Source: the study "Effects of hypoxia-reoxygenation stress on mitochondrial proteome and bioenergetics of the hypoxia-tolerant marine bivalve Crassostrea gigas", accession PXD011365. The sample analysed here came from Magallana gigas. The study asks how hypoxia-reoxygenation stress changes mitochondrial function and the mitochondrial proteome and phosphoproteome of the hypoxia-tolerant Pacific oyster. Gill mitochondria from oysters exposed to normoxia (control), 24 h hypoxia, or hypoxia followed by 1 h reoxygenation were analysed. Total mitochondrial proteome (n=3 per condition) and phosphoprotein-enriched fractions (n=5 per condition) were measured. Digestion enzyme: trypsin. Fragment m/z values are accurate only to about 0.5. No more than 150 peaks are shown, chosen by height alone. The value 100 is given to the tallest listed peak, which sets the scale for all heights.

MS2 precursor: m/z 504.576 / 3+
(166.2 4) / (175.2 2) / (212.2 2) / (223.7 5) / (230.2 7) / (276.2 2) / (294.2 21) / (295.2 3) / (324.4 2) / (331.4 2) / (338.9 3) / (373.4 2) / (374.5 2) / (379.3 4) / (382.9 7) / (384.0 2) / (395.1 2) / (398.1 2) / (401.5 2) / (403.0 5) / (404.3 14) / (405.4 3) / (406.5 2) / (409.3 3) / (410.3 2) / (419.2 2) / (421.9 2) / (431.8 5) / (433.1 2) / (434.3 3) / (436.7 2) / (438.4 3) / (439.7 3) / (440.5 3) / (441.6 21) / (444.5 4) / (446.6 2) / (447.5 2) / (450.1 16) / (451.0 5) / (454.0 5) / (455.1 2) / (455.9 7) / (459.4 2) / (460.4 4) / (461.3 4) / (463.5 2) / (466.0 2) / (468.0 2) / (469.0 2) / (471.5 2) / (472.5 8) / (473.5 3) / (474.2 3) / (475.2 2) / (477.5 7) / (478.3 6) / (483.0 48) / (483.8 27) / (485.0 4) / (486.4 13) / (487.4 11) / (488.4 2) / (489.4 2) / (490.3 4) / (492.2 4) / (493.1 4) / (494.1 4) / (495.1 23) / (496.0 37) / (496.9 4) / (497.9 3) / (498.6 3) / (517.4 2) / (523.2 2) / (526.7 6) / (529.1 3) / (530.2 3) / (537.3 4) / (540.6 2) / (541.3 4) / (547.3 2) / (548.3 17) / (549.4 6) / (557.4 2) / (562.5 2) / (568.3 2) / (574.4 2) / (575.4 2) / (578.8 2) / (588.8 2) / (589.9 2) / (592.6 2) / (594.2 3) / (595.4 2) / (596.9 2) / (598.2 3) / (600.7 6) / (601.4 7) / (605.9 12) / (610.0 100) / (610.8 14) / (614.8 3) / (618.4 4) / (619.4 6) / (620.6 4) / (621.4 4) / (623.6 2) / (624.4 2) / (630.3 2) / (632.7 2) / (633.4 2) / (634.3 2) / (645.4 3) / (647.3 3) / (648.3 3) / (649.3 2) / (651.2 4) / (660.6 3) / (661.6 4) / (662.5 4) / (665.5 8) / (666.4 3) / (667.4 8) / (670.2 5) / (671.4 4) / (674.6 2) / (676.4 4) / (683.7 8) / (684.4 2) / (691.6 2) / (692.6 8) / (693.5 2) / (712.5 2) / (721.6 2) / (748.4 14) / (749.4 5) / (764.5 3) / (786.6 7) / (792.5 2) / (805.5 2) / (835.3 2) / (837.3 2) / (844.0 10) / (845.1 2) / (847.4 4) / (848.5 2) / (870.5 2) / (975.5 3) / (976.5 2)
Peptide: RFEDAEVQKDM[+15.9949]K (prob. 0.99)
Monoisotopic mass: 1510.7086 Da | Intensity explained: 30% | Backbone bonds with an ion: 8 of 11 | Observed mass: 1510.706 Da
Marked peaks:
m/z 294.2: y2
m/z 409.3: y3
m/z 483.0: y8++
m/z 537.3: y4
m/z 548.3: b4
m/z 549.4: b4 13C
m/z 610.0: b10++
m/z 619.4: b5
m/z 683.7: b11++
m/z 748.4: b6
m/z 749.4: b6 13C
m/z 764.5: y6
m/z 847.4: b7
m/z 848.5: b7 13C
m/z 975.5: b8
m/z 976.5: b8 13C